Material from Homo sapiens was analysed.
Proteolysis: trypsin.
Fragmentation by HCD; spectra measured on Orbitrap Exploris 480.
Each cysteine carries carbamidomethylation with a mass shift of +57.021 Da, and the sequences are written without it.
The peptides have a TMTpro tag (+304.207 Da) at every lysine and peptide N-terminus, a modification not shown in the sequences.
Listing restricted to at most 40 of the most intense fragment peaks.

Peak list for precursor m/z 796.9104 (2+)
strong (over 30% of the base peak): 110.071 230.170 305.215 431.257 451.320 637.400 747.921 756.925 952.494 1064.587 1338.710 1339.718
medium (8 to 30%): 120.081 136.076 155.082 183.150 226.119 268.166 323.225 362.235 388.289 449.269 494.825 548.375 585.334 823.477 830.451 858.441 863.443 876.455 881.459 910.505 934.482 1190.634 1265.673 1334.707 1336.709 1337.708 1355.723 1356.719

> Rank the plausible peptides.
GS(+79.97)PGSWWK
Certainty: very strong, 99%

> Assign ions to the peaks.
int PG = 155.082 | cleaved tag = 305.215 | b1 = 362.235 | b2-H3PO4 = 431.257 | y1 = 451.320 | b4-H3PO4 = 585.334 | y2 = 637.400 | prec-H3PO4^2 = 747.921 | y3 = 823.477 | b6-H3PO4 = 858.441 | y4 = 910.505 | y6 = 1064.587

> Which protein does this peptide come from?
PDZ domain-containing protein 2 (PDZD2, O15018), residues 1068 to 1075.

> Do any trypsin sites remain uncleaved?
None were missed.

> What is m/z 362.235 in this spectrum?
It is b1 at m/z 362.235: the first residue (G), charge 1+.

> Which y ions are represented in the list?
y1, y2, y3, y4 and y6.